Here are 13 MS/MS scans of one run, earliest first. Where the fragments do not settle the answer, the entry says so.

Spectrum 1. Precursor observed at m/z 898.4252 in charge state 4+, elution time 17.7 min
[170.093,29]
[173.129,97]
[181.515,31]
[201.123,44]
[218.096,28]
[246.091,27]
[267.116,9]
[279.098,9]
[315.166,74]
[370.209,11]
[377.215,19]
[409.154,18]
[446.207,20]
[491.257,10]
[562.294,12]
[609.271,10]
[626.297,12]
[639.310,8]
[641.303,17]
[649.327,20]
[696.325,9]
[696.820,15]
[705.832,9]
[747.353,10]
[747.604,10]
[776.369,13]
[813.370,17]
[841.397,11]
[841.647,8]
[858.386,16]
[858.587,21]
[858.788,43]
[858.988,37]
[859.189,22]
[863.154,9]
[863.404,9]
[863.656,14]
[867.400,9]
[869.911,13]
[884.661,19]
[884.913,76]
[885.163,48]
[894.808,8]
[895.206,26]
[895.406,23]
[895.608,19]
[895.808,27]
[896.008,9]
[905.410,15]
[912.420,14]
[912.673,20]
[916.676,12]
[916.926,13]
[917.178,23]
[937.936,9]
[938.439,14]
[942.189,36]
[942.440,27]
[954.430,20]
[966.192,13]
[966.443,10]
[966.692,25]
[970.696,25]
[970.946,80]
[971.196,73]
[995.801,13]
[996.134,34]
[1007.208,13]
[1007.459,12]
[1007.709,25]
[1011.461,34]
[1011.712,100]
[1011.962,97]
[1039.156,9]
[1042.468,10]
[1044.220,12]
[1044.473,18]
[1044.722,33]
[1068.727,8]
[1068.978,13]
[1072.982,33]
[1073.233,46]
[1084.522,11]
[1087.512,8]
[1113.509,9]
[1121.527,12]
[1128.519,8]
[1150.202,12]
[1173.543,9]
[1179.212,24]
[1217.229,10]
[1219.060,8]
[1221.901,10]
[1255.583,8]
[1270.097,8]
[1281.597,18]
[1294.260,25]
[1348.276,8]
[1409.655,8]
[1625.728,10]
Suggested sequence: VSRPAASAAAGESGSIFQEDHVPDASVSSMSASAASR 60%
Neutral mass: 3589.672 Da
Explained peaks:
  491.257 y5
  562.294 y6
  649.327 y7
  867.400 y9
  954.430 y10
  1084.522 b22^2+
  1007.459 y20-18^2+
Probable second peptide in the scan: TVNMYDTQSSTFQPRPEGPFEAEHITDQPAAHEHFDTTR (5+), giving b2 201.123, b3 315.166, y3 377.215, b4 446.207, b5 609.271, y5 639.310, y6 776.369, y7 905.410, y8 1042.468, y9 1113.509, y11 1281.597, y12 1409.655, y14 1625.728

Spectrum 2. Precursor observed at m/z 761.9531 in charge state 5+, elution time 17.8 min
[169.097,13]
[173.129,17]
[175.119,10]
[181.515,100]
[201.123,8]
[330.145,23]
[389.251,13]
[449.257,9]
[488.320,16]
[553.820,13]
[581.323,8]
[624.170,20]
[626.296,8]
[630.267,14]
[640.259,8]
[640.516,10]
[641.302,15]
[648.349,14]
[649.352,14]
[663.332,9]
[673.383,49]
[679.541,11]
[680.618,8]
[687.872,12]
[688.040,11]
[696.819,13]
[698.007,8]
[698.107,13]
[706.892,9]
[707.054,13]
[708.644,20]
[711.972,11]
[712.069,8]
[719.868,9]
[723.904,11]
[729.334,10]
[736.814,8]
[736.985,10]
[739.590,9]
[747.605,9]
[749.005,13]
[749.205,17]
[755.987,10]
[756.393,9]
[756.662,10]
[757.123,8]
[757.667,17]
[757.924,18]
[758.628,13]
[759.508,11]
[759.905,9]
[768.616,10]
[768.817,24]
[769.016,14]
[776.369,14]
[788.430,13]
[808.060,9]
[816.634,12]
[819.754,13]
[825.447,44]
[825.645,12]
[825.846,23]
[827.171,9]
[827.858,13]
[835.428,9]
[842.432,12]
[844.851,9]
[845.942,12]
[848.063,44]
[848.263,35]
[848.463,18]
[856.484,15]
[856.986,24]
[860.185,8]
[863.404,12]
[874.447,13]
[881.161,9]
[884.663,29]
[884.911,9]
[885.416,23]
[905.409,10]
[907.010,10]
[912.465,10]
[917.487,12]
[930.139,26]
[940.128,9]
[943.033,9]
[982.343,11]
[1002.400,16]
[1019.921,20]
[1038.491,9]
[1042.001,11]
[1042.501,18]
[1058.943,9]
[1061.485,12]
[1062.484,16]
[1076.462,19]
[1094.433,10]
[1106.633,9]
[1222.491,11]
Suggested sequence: NAGRPPVDADYDEGDADDELDETPAAPAPVAEAAKPR 60%
Neutral mass: 3804.729 Da
Explained peaks:
  175.119 y1
  1106.633 y11
  553.820 y11^2+
  673.383 y14^2+
  449.257 y14^3+
  723.904 y15^2+
  788.430 y16^2+
  845.942 y17^2+
  1222.491 b23-17^2+

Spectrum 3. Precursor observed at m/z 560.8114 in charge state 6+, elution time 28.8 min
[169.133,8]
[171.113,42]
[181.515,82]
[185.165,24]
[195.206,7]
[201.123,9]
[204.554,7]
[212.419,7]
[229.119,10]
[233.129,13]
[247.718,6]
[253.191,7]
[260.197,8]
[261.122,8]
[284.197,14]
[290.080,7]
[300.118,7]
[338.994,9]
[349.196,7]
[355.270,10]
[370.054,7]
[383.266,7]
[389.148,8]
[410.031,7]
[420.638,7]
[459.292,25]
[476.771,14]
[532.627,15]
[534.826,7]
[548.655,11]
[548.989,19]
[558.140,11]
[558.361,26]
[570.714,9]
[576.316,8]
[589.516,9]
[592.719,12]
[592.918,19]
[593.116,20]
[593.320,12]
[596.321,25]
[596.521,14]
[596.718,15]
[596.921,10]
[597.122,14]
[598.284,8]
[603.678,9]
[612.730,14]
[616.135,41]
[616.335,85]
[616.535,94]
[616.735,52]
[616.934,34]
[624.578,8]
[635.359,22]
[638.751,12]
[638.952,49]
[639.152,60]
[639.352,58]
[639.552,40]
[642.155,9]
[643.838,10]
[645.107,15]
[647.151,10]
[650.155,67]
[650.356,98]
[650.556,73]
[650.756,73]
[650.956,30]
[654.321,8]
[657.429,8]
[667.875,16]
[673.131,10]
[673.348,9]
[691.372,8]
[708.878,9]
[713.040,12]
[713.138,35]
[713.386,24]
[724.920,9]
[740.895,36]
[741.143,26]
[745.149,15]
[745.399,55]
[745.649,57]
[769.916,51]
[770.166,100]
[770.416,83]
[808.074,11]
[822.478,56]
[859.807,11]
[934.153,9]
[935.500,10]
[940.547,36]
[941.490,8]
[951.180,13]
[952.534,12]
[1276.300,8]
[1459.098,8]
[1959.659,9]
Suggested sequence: LGLVEC[+57.0215]LNHGLLHPYPVLHEKPGEVVAQIK 90%
Modified residues: carbamidomethylation on C6 | Neutral mass: 3358.825 Da | Residues the ladder does not order: L1-G2, E5-H13, P14-Y15, P16-L18, H19-E20, P22-E24, A27-Q28, I29-K30
Explained peaks:
  260.197 y2
  459.292 y4
  558.361 y5
  657.429 y6
  940.547 y9
  534.826 y10^2+
  667.875 y12^2+
  822.478 y15^2+
  548.655 y15^3+
  952.534 y17^2+
  635.359 y17^3+
  171.113 b2
  284.197 b3
  383.266 b4
  355.270 a4
  548.989 y15^3+ iso1

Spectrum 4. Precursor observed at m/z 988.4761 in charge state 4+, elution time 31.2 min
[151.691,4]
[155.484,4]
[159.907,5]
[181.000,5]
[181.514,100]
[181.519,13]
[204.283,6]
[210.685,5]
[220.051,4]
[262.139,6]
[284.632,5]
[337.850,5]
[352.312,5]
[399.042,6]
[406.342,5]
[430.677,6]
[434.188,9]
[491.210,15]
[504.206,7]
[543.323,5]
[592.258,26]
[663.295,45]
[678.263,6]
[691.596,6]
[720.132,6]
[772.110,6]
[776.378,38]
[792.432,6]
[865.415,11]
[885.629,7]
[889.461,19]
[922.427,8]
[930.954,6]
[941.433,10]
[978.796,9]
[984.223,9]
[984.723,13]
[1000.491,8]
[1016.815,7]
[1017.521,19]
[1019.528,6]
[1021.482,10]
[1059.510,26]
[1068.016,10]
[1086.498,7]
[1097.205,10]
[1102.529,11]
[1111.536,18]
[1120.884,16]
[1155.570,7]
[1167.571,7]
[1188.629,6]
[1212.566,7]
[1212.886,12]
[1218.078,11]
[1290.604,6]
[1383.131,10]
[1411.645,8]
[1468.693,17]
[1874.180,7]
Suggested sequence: TGEC[+57.0215]LAELEGHKGGVHALGFSAPDSGGEGLQLLATGGDDK 60%
Neutral mass: 3949.875 Da
Explained peaks:
  262.139 y2
  434.188 y4
  491.210 y5
  592.258 y6
  663.295 y7
  776.378 y8
  889.461 y9
  1017.521 y10
  865.415 y18^2+
  1111.536 b22^2+
  978.796 b30^3+
  1021.482 b31^3+
  1000.491 y10-17
  1102.529 b22-18^2+
  984.223 p-17^4+

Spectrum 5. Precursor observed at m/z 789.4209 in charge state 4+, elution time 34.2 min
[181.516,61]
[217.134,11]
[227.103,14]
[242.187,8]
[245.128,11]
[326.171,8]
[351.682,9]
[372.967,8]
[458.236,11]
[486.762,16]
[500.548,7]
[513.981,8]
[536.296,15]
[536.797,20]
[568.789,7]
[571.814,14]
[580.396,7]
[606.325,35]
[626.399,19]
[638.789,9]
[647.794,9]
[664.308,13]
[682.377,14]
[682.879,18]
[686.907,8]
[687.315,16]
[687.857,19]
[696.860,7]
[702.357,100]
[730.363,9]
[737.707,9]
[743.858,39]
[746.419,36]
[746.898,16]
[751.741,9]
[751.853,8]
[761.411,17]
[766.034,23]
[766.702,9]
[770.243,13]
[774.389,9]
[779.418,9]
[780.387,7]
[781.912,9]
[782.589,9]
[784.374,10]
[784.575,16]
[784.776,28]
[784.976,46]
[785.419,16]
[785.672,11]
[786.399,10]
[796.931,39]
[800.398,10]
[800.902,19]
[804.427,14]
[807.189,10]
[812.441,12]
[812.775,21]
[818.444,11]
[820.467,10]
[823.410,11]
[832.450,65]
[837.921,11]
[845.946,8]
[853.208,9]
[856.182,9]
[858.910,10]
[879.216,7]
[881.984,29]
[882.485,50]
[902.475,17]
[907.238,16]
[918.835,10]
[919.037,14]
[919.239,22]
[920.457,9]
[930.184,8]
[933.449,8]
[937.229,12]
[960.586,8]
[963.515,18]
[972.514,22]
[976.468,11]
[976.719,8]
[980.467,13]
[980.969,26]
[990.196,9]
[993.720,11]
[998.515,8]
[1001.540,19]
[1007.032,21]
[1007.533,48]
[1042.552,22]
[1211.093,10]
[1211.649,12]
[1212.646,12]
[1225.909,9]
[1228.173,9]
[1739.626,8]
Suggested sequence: LLGHDPLPEVASYVAAGTPHKVTVPFPEGR 99%
Modified residues: none | Neutral mass: 3153.654 Da | Residues the ladder does not order: L1-L7, P8-E9, P19-K21, P25-F26, P27-R30
Explained peaks:
  458.236 y4
  702.357 y6
  351.682 y6^2+
  902.475 y8
  1001.540 y9
  682.377 y12^2+
  761.411 y14^2+
  796.931 y15^2+
  832.450 y16^2+
  881.984 y17^2+
  963.515 y18^2+
  1007.032 y19^2+
  1042.552 y20^2+
  746.419 b7
  972.514 b9
  486.762 b9^2+
  536.296 b10^2+
  571.814 b11^2+
  696.860 b13^2+
  781.912 b15^2+
  845.946 b17^2+
  751.741 b22^3+
  785.419 b23^3+
  818.444 b24^3+
  998.515 y19-17^2+
  1211.649 b12-18
  606.325 b12-18^2+
  687.857 b13-18^2+
  326.171 internal DPL
  536.797 b10^2+ iso1
  682.879 y12^2+ iso1
  882.485 y17^2+ iso1
  1007.533 y19^2+ iso1
  1212.646 b12-18 iso1

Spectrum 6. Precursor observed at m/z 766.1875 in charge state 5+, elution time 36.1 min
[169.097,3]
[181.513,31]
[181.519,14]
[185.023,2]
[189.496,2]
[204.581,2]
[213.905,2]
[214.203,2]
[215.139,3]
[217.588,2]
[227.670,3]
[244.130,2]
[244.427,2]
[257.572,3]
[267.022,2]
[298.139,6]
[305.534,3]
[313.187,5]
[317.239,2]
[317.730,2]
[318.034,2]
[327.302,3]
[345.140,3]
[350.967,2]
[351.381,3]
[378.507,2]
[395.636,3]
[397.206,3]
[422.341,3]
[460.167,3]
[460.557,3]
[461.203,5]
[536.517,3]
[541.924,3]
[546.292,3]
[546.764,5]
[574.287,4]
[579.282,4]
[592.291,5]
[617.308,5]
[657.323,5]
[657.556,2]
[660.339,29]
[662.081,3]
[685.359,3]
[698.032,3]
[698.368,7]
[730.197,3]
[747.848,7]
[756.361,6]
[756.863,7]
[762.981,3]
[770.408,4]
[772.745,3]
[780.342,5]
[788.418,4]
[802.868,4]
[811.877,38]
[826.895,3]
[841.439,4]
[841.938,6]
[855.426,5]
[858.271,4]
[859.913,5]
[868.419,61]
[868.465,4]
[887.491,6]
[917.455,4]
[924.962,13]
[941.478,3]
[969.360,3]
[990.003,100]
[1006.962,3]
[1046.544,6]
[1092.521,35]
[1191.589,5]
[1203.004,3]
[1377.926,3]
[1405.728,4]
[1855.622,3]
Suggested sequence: GKC[+57.0215]FVTKDNIDTDQIIPAEYLTLVPSKPDEYEK 90%
Modified residues: carbamidomethylation on C3 | Neutral mass: 3825.901 Da | Residues the ladder does not order: G1-V5, T6-T12, A18-E19, Y20-L21, T22-L23, P25-K27, P28-K33
Explained peaks:
  780.342 y6
  1092.521 y9
  546.764 y9^2+
  1191.589 y10
  1405.728 y12
  841.439 y14^2+
  941.478 y16^2+
  990.003 y17^2+
  660.339 y17^3+
  1046.544 y18^2+
  698.032 y18^3+
  592.291 b5
  460.557 b12^3+
  747.848 b13^2+
  811.877 b14^2+
  868.419 b15^2+
  579.282 b15^3+
  924.962 b16^2+
  169.097 b2-17
  802.868 b14-18^2+
  859.913 b15-17^2+
  215.139 internal LT
  244.130 internal KD
  298.139 internal PAE
  313.187 internal PSK
  345.140 internal TDQ
  460.167 internal DTDQ
  461.203 internal PAEY
  574.287 internal PAEYL
  841.938 y14^2+ iso1

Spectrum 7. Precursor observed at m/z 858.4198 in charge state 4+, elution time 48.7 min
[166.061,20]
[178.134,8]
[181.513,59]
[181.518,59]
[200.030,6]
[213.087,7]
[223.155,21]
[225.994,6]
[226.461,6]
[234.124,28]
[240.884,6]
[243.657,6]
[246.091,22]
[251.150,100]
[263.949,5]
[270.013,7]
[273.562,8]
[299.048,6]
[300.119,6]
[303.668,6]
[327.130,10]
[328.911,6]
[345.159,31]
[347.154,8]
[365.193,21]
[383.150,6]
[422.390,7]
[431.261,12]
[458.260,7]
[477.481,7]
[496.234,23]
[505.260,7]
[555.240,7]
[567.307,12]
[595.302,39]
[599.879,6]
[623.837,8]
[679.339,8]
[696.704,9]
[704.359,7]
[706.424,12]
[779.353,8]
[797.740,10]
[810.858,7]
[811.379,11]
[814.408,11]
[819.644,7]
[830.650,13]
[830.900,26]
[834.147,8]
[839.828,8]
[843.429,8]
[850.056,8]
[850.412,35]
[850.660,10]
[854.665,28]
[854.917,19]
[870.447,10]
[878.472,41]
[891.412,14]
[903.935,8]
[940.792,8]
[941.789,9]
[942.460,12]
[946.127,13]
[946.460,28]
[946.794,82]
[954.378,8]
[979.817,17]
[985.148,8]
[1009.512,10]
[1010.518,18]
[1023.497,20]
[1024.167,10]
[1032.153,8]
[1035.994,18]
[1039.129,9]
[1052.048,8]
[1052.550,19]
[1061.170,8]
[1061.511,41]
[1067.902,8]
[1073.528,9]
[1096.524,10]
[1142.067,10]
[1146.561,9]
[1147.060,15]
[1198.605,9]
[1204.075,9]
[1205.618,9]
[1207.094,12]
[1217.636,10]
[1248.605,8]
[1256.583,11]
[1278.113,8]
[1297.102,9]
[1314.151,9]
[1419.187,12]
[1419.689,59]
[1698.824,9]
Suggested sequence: LHNMVPDNVEVIHQIATTYDMMGDFKNAVK 90%
Modified residues: none | Neutral mass: 3429.650 Da | Residues the ladder does not order: L1-H2, P6-V11, I12-I15, A16-M21, G23-D24, F25-K26, N27-K30
Explained peaks:
  431.261 y4
  706.424 y6
  878.472 y8
  1009.512 y9
  505.260 y9^2+
  946.127 y25^3+
  251.150 b2
  365.193 b3
  496.234 b4
  595.302 b5
  1248.605 b11
  870.447 b15^2+
  1297.102 b23-17^2+
  223.155 a2
  567.307 a5
  327.130 internal PDN
  345.159 internal NMV
  383.150 internal HNM
  555.240 internal PDNVE
  946.460 y25^3+ iso1
  946.794 y25^3+ iso2

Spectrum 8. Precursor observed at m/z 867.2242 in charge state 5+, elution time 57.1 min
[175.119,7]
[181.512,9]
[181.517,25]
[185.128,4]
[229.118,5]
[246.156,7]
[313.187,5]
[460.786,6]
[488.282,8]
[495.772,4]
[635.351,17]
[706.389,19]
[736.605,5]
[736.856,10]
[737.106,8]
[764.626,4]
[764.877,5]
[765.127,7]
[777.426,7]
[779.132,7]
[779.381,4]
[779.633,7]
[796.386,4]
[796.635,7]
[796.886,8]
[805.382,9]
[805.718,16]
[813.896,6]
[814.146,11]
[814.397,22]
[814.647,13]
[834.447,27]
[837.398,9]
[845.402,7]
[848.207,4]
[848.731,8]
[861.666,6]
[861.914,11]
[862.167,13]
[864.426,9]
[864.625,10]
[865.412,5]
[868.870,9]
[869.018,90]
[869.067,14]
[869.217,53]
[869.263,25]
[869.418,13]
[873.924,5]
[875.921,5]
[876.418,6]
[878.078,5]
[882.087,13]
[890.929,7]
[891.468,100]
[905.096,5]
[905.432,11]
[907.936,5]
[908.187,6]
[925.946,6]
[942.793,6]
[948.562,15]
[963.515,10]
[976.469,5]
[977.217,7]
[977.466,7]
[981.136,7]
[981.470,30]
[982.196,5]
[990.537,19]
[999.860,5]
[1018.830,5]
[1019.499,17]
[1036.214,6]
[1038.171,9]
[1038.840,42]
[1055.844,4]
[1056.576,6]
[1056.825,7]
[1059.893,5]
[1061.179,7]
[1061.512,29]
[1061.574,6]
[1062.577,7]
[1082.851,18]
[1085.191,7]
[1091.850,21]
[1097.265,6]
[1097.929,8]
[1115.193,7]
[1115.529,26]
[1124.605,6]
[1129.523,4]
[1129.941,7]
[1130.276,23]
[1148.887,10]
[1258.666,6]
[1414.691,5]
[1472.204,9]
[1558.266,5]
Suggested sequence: LAQLC[+57.0215]ELHC[+57.0215]EALRDFTGERGDAVALDLGC[+57.0215]AVGGAAFELAR 90%
Modified residues: carbamidomethylation on C5, carbamidomethylation on C9 and carbamidomethylation on C29 | Neutral mass: 4331.085 Da | Residues the ladder does not order: L1-A2, L4-A24, G28-C29, E37-L38
Explained peaks:
  175.119 y1
  246.156 y2
  488.282 y4
  635.351 y5
  706.389 y6
  777.426 y7
  834.447 y8
  891.468 y9
  990.537 y10
  495.772 y10^2+
  1061.574 y11
  185.128 b2
  313.187 b3
  905.096 b24^3+
  942.793 b25^3+
  981.136 b26^3+
  1018.830 b27^3+
  905.432 b24^3+ iso1
  1062.577 y11 iso1

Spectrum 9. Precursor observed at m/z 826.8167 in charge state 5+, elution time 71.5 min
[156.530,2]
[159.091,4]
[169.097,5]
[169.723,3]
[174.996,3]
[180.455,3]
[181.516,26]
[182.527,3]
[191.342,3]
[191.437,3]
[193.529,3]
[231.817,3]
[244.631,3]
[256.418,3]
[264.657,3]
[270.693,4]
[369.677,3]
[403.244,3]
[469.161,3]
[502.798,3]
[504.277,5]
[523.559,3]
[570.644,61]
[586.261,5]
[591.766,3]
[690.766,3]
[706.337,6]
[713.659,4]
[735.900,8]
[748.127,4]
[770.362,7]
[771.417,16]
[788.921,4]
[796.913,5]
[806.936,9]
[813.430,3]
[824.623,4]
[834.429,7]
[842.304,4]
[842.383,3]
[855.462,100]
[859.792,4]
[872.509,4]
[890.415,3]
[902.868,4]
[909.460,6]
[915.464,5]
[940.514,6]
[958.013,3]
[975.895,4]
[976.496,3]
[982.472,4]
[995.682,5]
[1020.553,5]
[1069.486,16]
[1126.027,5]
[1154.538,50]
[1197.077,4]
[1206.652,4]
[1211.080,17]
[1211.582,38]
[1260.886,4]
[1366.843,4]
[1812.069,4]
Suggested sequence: GVEYHPVELQFC[+57.0215]HSPIEDLGIPAAGPLRDLISDLESR 90%
Modified residues: carbamidomethylation on C12 | Neutral mass: 4129.047 Da | Residues the ladder does not order: G1-H5, P6-S14, P15-D18, G25-I31, S32-D33, L34-R37
Explained peaks:
  504.277 y4
  706.337 y6
  735.900 y13^2+
  771.417 y14^2+
  806.936 y15^2+
  855.462 y16^2+
  570.644 y16^3+
  940.514 y18^2+
  586.261 b5
  842.383 b14^2+
  1069.486 b18^2+
  1126.027 b19^2+
  1154.538 b20^2+
  1211.080 b21^2+
  169.097 internal PA
  1211.582 b21^2+ iso1

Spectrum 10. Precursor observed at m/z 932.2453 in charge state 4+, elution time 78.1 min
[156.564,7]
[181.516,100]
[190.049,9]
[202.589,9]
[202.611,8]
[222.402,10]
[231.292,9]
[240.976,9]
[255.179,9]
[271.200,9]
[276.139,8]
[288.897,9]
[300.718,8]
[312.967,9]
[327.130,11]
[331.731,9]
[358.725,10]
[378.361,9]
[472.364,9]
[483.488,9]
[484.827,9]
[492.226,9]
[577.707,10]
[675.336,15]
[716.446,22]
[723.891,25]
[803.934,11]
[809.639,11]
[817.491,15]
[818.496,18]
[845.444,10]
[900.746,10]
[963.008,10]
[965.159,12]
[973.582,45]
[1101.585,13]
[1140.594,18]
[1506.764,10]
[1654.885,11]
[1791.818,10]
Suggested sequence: AM[+15.9949]LETLLELAGPAERAELINQPDNFGVTPLFLAR 60%
Neutral mass: 3724.952 Da
Explained peaks:
  716.446 y6
  358.725 y6^2+
  817.491 y7
  973.582 y9
  723.891 y13^2+
  675.336 b6
  1101.585 b10
  963.008 b18^2+
  1140.594 b21^2+
  327.130 internal PDN

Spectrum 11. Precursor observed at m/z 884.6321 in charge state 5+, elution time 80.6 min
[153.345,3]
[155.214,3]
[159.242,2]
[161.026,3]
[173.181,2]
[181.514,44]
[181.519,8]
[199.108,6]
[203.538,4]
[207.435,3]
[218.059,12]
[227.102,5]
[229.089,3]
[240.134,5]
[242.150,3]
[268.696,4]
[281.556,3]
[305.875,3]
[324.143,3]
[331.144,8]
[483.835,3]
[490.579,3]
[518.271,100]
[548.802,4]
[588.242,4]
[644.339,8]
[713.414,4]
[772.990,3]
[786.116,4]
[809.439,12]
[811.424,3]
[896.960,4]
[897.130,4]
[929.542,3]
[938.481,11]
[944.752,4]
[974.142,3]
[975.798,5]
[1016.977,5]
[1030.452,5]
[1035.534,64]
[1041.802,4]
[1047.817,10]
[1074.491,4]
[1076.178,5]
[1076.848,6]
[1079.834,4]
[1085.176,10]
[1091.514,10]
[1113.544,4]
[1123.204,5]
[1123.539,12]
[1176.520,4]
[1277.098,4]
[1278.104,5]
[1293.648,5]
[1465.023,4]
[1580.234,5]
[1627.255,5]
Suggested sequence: GC[+57.0215]LQEIDDVPRDWTSLFDDSLFKFDTGLIPEAVSLYEK 60%
Neutral mass: 4418.124 Da
Explained peaks:
  809.439 y7
  938.481 y8
  1035.534 y9
  518.271 y9^2+
  218.059 b2
  331.144 b3
  588.242 b5
  1030.452 b9
  1016.977 b17^2+
  1074.491 b18^2+
  1627.255 b28-18^2+
  199.108 internal PE-28
  227.102 internal PE
  242.150 internal LQ

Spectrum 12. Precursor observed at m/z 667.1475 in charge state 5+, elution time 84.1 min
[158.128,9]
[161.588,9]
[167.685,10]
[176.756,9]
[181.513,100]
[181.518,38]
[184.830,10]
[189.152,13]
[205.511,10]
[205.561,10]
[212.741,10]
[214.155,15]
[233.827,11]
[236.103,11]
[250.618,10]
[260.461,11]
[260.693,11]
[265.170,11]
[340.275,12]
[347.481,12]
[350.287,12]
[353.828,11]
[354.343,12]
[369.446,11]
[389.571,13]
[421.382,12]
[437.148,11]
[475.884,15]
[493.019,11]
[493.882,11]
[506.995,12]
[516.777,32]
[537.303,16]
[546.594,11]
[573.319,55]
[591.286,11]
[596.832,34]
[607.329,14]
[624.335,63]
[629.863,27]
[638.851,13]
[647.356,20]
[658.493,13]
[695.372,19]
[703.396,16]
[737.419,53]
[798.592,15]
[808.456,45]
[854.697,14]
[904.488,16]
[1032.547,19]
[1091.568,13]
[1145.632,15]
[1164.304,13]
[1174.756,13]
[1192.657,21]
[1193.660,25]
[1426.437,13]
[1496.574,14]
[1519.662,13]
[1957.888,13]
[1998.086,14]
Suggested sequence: QLPSHLDLQILFEC[+57.0215]MVNTPSSLALSYNLK 90%
Modified residues: carbamidomethylation on C14 | Neutral mass: 3330.701 Da | Residues the ladder does not order: Q1-L8, E13-N17, P19-L22, Y26-K29
Explained peaks:
  537.303 y4
  624.335 y5
  737.419 y6
  808.456 y7
  1192.657 y11
  596.832 y11^2+
  647.356 y12^2+
  904.488 b8
  1032.547 b9
  516.777 b9^2+
  1145.632 b10
  573.319 b10^2+
  629.863 b11^2+
  703.396 b12^2+
  695.372 y13-18^2+
  214.155 a2
  437.148 internal FEC[+57.0215]
  1193.660 y11 iso1

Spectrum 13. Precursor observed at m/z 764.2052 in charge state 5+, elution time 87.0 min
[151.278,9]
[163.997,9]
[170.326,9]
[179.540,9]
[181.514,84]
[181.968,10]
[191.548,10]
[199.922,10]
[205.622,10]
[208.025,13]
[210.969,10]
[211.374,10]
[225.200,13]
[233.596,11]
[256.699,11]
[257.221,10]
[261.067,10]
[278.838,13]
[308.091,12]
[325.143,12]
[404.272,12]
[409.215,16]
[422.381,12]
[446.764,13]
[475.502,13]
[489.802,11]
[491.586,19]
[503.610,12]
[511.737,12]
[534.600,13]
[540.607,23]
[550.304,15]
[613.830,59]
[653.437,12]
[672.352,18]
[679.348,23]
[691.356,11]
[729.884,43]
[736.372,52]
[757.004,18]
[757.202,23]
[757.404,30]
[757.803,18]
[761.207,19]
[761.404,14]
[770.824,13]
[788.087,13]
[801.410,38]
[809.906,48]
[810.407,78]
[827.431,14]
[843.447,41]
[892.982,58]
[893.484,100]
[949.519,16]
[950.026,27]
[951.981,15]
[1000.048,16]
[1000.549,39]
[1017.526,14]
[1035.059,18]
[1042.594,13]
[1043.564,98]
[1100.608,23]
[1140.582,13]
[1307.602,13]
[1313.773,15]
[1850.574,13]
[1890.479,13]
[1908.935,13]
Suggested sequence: KSYSHITPLAQMNFISTLVNIMEGVLKPENLSNK 90%
Modified residues: none | Neutral mass: 3815.990 Da | Residues the ladder does not order: K1-T7, P8-Q11, N20-I21, M22-V25, L26-K27, P28-K34
Explained peaks:
  801.410 y7
  1042.594 y9
  729.884 y13^2+
  843.447 y15^2+
  892.982 y16^2+
  949.519 y17^2+
  1000.048 y18^2+
  1043.564 y19^2+
  409.215 b7^2+
  613.830 b11^2+
  679.348 b12^2+
  736.372 b13^2+
  809.906 b14^2+
  1035.059 y19-17^2+
  951.981 b17-17^2+
  810.407 b14^2+ iso1
  893.484 y16^2+ iso1
  950.026 y17^2+ iso1
  1000.549 y18^2+ iso1

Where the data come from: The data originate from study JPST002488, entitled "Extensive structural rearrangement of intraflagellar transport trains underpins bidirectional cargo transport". The analysed material came from Chlamydomonas reinhardtii. The study determines the structure of retrograde intraflagellar transport trains in Chlamydomonas cilia using cryo-electron tomography and in situ cross-linking mass spectrometry. Cilia from a temperature-sensitive dynein-2 mutant, shifted to the restrictive temperature to enrich retrograde trains, were cross-linked with DSSO during deciliation. Size-exclusion fractions of the digest were analysed by LC-MS in two independent preparations. Proteins were cut into peptides with trypsin. Run on Orbitrap Eclipse.